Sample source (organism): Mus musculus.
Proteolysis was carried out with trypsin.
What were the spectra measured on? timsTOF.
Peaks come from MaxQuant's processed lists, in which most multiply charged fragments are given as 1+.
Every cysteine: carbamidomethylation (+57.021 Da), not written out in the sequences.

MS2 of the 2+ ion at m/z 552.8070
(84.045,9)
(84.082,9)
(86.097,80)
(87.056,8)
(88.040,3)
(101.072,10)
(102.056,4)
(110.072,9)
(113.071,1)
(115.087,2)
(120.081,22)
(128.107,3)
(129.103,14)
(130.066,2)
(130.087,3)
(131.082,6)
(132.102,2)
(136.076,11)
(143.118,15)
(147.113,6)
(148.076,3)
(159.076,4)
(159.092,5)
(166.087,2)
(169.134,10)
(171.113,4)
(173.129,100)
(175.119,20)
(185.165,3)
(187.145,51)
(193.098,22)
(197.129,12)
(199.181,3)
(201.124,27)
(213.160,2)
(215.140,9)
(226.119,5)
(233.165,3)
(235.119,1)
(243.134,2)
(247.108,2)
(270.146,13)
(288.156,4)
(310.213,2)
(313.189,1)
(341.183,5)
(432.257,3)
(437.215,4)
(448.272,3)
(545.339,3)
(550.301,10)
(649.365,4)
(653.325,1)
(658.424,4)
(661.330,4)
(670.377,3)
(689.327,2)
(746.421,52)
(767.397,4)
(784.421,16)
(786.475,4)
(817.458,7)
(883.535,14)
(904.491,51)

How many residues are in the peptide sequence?
Its length is 10 residues.

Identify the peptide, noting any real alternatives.
* SISAPVIFDR | 99%

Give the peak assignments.
86.097 imm L/I
88.040 imm D
120.081 imm F
131.082 int. SA-CO
159.076 int. SA
169.134 int. PV-CO
173.129 a2
175.119 y1
185.165 int. VI-CO
197.129 int. PV
201.124 b2
213.160 int. VI
270.146 b3-H2O
288.156 b3
310.213 int. PVI
341.183 b4-H2O
437.215 y3
550.301 y4
649.365 y5
746.421 y6
817.458 y7
904.491 y8